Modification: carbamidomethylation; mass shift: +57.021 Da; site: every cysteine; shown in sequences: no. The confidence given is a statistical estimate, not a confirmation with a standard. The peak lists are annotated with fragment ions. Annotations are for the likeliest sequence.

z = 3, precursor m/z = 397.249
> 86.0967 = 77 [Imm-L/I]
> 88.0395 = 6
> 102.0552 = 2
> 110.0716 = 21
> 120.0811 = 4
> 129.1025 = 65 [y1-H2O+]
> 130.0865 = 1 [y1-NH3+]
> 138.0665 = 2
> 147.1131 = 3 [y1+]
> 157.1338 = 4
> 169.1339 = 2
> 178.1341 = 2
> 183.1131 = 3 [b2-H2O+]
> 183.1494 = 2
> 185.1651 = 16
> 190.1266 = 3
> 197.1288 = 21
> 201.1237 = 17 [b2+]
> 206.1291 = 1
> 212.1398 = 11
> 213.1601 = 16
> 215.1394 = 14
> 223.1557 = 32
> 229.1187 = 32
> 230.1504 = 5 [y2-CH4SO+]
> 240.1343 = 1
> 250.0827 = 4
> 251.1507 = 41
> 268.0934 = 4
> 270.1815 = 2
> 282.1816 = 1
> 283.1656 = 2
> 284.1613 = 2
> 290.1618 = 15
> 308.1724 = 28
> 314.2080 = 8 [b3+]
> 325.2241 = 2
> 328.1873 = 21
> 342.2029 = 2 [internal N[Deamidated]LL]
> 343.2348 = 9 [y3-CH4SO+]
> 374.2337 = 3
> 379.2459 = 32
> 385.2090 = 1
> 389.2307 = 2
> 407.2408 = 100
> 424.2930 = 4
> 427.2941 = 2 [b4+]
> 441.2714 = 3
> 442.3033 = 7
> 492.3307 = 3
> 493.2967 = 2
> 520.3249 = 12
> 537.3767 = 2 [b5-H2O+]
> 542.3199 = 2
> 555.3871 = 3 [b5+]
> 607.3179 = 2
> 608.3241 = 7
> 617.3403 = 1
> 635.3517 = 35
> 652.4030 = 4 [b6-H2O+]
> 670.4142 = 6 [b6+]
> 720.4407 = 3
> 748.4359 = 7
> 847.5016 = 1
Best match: VTLIKN[Deamidated]LLM[Oxidation]K
Probability correct: 98%
Modified residues: deamidation on N6 and oxidation on M9
Intensity explained: 28%
Bonds covered: 6 of 9
Order not shown by the fragments: V1-T2, L7-M9

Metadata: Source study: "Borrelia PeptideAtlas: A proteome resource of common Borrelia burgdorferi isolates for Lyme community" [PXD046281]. Origin (species): Borreliella burgdorferi. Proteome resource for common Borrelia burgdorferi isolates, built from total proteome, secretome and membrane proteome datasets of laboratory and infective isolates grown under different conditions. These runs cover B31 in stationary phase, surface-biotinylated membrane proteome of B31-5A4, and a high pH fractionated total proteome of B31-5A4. Experimental condition: run type: fraction series; strain: B31-5A4; extract: total proteome, high pH reversed-phase fractionation; fraction: fraction 6.